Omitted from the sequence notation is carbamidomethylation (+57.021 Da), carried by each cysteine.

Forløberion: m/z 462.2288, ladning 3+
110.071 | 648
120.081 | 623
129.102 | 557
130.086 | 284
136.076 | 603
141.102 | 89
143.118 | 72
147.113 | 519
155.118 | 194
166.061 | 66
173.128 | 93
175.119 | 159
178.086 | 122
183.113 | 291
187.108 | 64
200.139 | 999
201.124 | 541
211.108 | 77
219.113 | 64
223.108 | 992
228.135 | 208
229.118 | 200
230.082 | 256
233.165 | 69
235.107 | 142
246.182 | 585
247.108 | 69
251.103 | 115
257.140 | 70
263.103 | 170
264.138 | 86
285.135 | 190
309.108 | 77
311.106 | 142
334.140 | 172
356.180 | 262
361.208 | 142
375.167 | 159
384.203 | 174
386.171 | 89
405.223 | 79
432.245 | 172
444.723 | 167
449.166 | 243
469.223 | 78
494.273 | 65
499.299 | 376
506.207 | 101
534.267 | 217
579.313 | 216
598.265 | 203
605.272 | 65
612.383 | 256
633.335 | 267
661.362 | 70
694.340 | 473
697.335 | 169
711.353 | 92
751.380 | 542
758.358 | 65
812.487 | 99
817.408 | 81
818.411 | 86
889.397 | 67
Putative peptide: SYVFHPYNMVK
Assignment confidence: very strong, 99%
Could also be: -
Modified residues: none
Chemical formula: C66H93N15O16S
Theoretical neutral mass: 1383.6645 Da
Mass error: +0.0 ppm
Bonds covered: 5 of 10
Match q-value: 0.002
Stretches of unproven order: S1-Y2, V3-F4, P6-M9
Peak assignments: y(1) = 147.113, y(2) = 246.182, y(6) = 751.380, y(7)^2 = 444.723, b(2) = 251.103, y(1)-H2O = 129.102, y(1)-NH3 = 130.086, a(2) = 223.108, internal-PYN = 375.167, internal-VFH = 384.203, internal-PYNM = 506.207, internal-PYNMV = 605.272, immonium H = 110.071, immonium F = 120.081, immonium Y = 136.076

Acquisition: Proteolysis: trypsin. The instrument was Orbitrap Exploris 480, and the fragmentation method was HCD.